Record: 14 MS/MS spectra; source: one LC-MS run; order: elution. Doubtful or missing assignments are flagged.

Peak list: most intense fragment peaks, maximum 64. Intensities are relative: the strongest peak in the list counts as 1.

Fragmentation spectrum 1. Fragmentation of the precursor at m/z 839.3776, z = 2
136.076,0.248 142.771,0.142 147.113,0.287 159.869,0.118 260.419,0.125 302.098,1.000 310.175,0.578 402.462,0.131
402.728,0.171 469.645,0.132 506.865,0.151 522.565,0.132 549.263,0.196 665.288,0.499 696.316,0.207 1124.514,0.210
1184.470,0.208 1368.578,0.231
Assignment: RYTEN(deam)GMSEDLAYK
Probability correct: 0.25
Runners-up: something unlisted (confidence 0.75)
What each peak is: Imm-Y (136.076); y1 (147.113); EN(deam)G internal (302.098); y2 (310.175); b5 (665.288); b10 (1184.470); b12 (1368.578)

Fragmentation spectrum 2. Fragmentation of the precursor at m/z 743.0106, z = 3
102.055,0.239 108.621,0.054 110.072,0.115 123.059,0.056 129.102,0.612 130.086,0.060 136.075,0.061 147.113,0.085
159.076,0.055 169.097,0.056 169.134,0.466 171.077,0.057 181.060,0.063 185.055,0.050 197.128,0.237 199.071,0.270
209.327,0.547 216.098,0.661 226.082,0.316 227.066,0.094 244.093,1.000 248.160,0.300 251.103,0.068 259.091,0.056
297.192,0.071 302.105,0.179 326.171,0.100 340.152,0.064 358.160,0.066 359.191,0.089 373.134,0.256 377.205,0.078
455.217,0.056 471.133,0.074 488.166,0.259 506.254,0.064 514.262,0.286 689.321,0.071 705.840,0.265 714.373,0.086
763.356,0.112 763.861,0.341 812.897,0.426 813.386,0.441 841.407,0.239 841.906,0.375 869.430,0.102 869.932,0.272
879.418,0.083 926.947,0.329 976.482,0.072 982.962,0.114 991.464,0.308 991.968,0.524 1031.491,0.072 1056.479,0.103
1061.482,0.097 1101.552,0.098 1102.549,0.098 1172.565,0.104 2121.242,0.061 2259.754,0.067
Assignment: NEEDIVDTHANC(cam)LTVHETK via the M+2 peak
Probability correct: 0.99
Elemental formula: C91H145N27O36S
What each peak is: Imm-E (102.055); Imm-H (110.072); y1-18 (129.102); y1-17 (130.086); y1 (147.113); a2 (216.098); b2-18 (226.082); b2-17 (227.066); b2 (244.093); y2 (248.160); EE internal (259.091); EDI-18 internal (340.152); EDI internal (358.160); y3-18 (359.191); b3 (373.134); y3 (377.205); b4-17 (471.133); b4 (488.166); y4 (514.262); y12^2 (705.840); y6 (714.373); y13^2 (763.356); y13^2+i (763.861); y14^2 (812.897); y15^2 (869.430); y15^2+i (869.932); y16^2 (926.947); y17-17^2 (982.962); y17^2 (991.464); y17^2+i (991.968); y9 (1101.552); y9+i (1102.549); y10 (1172.565)

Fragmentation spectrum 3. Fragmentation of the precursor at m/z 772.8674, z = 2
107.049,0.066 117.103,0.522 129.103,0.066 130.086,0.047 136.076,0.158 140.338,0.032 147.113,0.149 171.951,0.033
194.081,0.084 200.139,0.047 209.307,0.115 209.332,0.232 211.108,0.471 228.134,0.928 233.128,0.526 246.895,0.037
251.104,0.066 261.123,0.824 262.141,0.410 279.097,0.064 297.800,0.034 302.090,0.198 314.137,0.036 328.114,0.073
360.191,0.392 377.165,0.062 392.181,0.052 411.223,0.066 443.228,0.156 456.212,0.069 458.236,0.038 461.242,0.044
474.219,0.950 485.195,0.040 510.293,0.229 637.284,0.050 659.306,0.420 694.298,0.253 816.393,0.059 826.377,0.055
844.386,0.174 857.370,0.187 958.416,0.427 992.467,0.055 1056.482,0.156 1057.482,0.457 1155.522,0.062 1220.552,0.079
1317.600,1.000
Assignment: VQPYVTYGYPN(deam)DK
Probability correct: 0.99
Elemental formula: C72H101N15O23; Precursor mass error: +0.5 ppm
What each peak is: y1-18 (129.103); y1-17 (130.086); Imm-Y (136.076); y1 (147.113); a2 (200.139); b2-17 (211.108); b2 (228.134); PY-28 internal (233.128); PY internal (261.123); y2 (262.141); PN(deam)D internal (328.114); PYV internal (360.191); y3 (377.165); y4-18 (456.212); PYVT internal (461.242); y4 (474.219); y5 (637.284); y11^2 (659.306); y6 (694.298); y7 (857.370); y8 (958.416); y9 (1057.482); y10 (1220.552); y11 (1317.600)

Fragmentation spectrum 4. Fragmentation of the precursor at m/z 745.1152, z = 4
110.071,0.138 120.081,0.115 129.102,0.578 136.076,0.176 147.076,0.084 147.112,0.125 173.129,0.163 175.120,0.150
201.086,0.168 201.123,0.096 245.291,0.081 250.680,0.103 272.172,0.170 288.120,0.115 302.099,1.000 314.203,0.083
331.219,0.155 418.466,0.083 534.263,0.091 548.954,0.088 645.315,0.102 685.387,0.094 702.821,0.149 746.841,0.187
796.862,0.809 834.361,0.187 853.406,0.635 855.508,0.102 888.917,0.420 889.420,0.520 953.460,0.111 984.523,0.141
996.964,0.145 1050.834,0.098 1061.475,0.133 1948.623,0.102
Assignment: IKEVSQVAESEALTSDQLVDGTDDDRR via the M+1 peak
Probability correct: 0.90
Elemental formula: C121H202N36O51
What each peak is: y1 (175.120); AE internal (201.086); AES internal (288.120); y2 (331.219); y11^2 (645.315); b6 (685.387); y12^2 (702.821); y14^2 (796.862); y7 (834.361); y15^2 (853.406); b8 (855.508); y16^2 (888.917); y16^2+i (889.420); y17^2 (953.460); b9 (984.523); y18^2 (996.964); y19^2 (1061.475)

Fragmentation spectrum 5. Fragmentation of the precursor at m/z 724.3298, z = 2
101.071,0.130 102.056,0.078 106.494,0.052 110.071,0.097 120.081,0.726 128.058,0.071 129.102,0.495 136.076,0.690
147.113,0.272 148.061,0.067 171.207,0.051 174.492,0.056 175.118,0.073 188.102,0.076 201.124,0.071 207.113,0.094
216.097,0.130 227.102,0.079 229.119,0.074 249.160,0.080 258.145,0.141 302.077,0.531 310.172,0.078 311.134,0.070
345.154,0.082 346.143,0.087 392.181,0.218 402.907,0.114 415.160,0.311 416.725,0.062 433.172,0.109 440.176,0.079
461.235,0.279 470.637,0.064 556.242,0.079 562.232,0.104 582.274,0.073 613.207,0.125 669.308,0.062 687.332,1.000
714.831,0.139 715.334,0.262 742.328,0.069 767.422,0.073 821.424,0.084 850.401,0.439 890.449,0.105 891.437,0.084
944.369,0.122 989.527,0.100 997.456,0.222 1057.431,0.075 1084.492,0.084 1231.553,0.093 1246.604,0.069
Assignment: QSFSFYPEANEK via the M+1 peak
Probability correct: 0.99
Elemental formula: C66H91N15O22
What each peak is: a1 (101.071); Imm-E (102.056); Imm-F (120.081); y1-18 (129.102); Imm-Y (136.076); y1 (147.113); a2 (188.102); b2 (216.097); PE internal (227.102); y2-18 (258.145); b3-18 (345.154); b3-17 (346.143); b4-17 (433.172); y4 (461.235); y6-18 (669.308); y6 (687.332); prec-18^2 (714.831); prec-18^2+i (715.334); b6-18 (742.328); y7 (850.401); y8 (997.456); y9 (1084.492); y10 (1231.553)

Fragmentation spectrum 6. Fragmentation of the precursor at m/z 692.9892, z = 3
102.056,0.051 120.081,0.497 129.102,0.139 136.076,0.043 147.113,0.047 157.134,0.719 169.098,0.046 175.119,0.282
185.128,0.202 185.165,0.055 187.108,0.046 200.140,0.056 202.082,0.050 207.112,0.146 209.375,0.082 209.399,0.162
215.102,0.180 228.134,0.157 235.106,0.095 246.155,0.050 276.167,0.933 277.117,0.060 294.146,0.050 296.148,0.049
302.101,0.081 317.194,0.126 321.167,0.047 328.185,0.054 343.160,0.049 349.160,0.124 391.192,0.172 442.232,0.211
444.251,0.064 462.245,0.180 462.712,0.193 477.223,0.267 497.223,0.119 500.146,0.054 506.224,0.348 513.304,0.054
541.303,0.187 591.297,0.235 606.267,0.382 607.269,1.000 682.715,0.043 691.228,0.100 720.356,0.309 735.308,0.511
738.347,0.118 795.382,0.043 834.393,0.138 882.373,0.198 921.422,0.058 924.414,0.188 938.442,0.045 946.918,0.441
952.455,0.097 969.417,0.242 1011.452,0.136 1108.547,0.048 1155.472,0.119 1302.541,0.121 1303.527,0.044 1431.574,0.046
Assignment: ALPGGHLEFGESFEEC(cam)AAR
Probability correct: 0.99
Elemental formula: C90H133N25O30S; Precursor mass error: +4.2 ppm; Cleavage: one end was not made by the enzyme
What each peak is: Imm-E (102.056); Imm-F (120.081); a2 (157.134); y1 (175.119); b2 (185.128); y2 (246.155); y3 (317.194); PGGH internal (349.160); PGGHL internal (462.245); y4 (477.223); y5 (606.267); y6 (735.308); y7 (882.373); y17^2 (946.918); y8 (969.417); b11 (1108.547); y10 (1155.472); y11 (1302.541); y12 (1431.574)

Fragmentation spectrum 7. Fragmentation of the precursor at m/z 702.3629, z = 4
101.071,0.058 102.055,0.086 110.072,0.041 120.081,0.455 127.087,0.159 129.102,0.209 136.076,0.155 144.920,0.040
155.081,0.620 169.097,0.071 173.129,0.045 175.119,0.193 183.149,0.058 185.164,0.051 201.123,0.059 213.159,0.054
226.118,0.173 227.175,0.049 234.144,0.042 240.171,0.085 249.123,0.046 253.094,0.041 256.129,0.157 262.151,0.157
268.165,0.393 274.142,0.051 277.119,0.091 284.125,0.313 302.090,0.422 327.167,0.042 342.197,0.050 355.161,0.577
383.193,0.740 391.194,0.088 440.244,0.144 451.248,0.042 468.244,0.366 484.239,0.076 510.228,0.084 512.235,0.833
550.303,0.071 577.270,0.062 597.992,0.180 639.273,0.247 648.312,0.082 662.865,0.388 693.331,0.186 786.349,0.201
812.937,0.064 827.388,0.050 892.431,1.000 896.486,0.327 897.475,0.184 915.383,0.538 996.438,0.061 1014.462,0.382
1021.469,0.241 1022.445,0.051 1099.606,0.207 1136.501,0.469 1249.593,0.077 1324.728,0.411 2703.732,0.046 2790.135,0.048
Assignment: HDGTVEFEVPADAIPQPIVVDRGESK via the M+1 peak
Probability correct: 0.90
Elemental formula: C123H193N33O42
What each peak is: Imm-Q (101.071); Imm-E (102.055); Imm-H (110.072); Imm-F (120.081); y1-18 (129.102); y2 (234.144); b2 (253.094); VPA internal (268.165); PAD internal (284.125); PADA internal (355.161); VPAD internal (383.193); PADAI internal (468.244); b5 (510.228); y10^2 (550.303); y17^3 (597.992); b6 (639.273); y12^2 (662.865); b7 (786.349); y17^2 (896.486); b8 (915.383); b9-18 (996.438); b9 (1014.462); y10 (1099.606); y12 (1324.728)

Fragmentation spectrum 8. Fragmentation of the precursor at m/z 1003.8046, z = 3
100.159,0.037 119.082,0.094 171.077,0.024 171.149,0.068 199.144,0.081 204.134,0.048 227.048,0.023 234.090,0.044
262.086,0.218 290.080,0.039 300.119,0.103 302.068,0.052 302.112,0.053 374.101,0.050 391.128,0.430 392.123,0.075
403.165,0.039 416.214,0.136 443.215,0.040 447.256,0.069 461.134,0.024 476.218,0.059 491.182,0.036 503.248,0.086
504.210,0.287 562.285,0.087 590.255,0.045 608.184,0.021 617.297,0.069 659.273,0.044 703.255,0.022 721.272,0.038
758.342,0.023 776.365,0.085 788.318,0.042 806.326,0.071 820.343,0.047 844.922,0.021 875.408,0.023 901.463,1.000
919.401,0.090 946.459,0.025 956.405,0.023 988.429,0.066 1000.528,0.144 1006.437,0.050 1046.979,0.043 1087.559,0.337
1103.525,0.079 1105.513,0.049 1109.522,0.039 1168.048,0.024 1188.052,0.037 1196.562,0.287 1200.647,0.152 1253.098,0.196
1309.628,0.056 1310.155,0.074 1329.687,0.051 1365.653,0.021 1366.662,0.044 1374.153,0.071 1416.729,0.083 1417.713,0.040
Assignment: TC(cam)EILGELSSDDGHKGSIYAVSWSPDGK via the M+1 peak
Probability correct: 0.99
Elemental formula: C129H198N34O47S
What each peak is: y2 (204.134); a2 (234.090); b2 (262.086); SPD internal (300.119); b3 (391.128); C(cam)EI internal (403.165); y4 (416.214); a4 (476.218); y5 (503.248); b4 (504.210); b5 (617.297); y7-18 (758.342); y7 (776.365); y16^2 (844.922); y9 (946.459); y20^2 (1046.979); y21^2 (1103.525); y10 (1109.522); y22^2 (1168.048); y23-17^2 (1188.052); y23^2 (1196.562); y24^2 (1253.098); y12 (1309.628); y26-17^2 (1365.653); y13 (1366.662); y26^2 (1374.153)

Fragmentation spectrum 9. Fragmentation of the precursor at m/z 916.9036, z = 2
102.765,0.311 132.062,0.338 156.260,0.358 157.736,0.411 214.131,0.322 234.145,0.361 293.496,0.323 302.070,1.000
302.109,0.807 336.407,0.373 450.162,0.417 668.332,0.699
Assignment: STNM(ox)WNWEVTGFESK via the M+1 peak
Probability correct: 0.60
Runners-up: something unlisted (confidence 0.40)
What each peak is: y2 (234.145); b4 (450.162); y6 (668.332)

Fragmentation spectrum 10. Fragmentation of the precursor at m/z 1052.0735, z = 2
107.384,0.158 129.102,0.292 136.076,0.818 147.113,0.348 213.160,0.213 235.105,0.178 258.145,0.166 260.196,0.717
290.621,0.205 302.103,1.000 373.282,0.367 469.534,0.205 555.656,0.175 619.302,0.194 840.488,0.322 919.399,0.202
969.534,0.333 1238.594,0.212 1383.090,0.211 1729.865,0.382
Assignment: LVVSLRGDEPYEELEILK via the M+1 peak
Probability correct: 0.90
Elemental formula: C95H156N22O31
What each peak is: y1-18 (129.102); Imm-Y (136.076); y1 (147.113); b2 (213.160); y2 (260.196); y3 (373.282); b8 (840.488); b9 (969.534); b15 (1729.865)

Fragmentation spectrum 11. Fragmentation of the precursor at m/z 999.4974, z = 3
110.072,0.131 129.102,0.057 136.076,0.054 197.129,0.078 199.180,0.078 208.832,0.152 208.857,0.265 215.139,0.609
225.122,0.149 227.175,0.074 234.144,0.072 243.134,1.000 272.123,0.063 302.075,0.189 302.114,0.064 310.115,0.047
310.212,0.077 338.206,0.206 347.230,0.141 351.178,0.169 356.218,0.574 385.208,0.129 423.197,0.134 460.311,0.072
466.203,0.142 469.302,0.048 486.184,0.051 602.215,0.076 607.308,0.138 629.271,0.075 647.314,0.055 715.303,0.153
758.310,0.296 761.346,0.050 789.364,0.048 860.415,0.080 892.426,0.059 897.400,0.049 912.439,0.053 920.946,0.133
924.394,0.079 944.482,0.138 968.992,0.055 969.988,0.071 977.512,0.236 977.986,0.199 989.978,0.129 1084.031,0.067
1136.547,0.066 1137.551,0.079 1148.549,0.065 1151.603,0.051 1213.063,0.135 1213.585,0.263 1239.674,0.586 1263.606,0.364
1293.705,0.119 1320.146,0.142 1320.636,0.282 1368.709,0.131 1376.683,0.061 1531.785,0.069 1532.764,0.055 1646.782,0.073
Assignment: ELILTEENDGSSLHYAASSPC(cam)FLLLSK via the M+2 peak
Probability correct: 0.90
Elemental formula: C132H208N32O45S
What each peak is: Imm-H (110.072); y1-18 (129.102); Imm-Y (136.076); LI-28 internal (199.180); a2 (215.139); b2-18 (225.122); LI internal (227.175); y2 (234.144); b2 (243.134); SSP internal (272.123); b3-18 (338.206); y3 (347.230); b3 (356.218); y4 (460.311); b4 (469.302); b14-17^2 (761.346); y20^2 (1084.031); y21^2 (1148.549); y10 (1151.603); y22^2 (1213.063); y23^2 (1263.606); y12 (1293.705); y24^2 (1320.146); y24^2+i (1320.636); y25^2 (1376.683)

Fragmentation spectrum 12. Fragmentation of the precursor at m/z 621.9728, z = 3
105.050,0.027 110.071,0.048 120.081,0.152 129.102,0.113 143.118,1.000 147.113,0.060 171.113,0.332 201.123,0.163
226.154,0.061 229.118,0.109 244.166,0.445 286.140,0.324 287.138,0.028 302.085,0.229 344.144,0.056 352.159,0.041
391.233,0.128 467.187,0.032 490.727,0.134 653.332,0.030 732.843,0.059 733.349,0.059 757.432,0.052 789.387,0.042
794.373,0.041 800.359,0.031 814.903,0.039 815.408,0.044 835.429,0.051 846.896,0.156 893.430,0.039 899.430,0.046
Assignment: GLDLDVDHVVM(ox)FDFPK via the M+1 peak
Probability correct: 0.99
Elemental formula: C85H127N19O26S
What each peak is: Imm-H (110.071); Imm-F (120.081); y1-18 (129.102); a2 (143.118); y1 (147.113); b2 (171.113); LD-28 internal (201.123); y2-18 (226.154); LD internal (229.118); y2 (244.166); b3 (286.140); DLD internal (344.144); VDH internal (352.159); y3 (391.233); DVDH internal (467.187); y5 (653.332); y12^2 (732.843); y12^2+i (733.349); y13^2 (789.387); y6 (800.359); y14-64^2 (814.903); y14-64^2+i (815.408); y7-64 (835.429); y14^2 (846.896); y7 (899.430)

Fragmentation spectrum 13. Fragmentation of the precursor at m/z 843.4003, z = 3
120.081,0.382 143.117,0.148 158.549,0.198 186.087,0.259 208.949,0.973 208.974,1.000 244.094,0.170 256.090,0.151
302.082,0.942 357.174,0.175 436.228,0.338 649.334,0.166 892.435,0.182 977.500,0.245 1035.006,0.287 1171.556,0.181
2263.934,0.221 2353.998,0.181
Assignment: ANGSEN(deam)GLNDLEHGVVEAANVGFGR via the M+1 peak
Probability correct: 0.90
Elemental formula: C105H163N33O40
What each peak is: Imm-F (120.081); b2 (186.087); y4 (436.228); y6 (649.334); y17^2 (892.435); y19^2 (977.500); y20^2 (1035.006); y23^2 (1171.556)

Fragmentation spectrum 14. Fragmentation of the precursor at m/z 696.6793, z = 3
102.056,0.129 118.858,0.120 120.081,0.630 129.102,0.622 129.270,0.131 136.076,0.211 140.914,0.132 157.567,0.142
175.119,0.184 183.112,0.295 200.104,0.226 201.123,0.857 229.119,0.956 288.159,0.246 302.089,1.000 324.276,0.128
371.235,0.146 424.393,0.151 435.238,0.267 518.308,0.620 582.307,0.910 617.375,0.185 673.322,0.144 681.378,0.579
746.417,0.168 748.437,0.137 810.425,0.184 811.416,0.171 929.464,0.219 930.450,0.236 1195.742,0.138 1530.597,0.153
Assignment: LDSDLEKEFAQEVFIM(ox)R via the M+2 peak
Probability correct: 0.90
Elemental formula: C92H144N22O31S
What each peak is: Imm-E (102.056); Imm-F (120.081); y1 (175.119); AQ internal (200.104); a2 (201.123); b2 (229.119); a3 (288.159); y3 (435.238); y4-64 (518.308); y4 (582.307); y5-64 (617.375); y5 (681.378); y6-64 (746.417); y6 (810.425); y15^2 (929.464); b8 (930.450)

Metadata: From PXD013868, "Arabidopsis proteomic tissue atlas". The analysed material came from Arabidopsis thaliana. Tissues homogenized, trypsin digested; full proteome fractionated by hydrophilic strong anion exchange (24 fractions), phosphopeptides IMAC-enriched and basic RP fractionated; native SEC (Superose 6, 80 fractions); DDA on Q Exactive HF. The sample: strain: Columbia-0; genotype: wild type. Protein cleavage by trypsin. Setup: Q Exactive HF, HCD.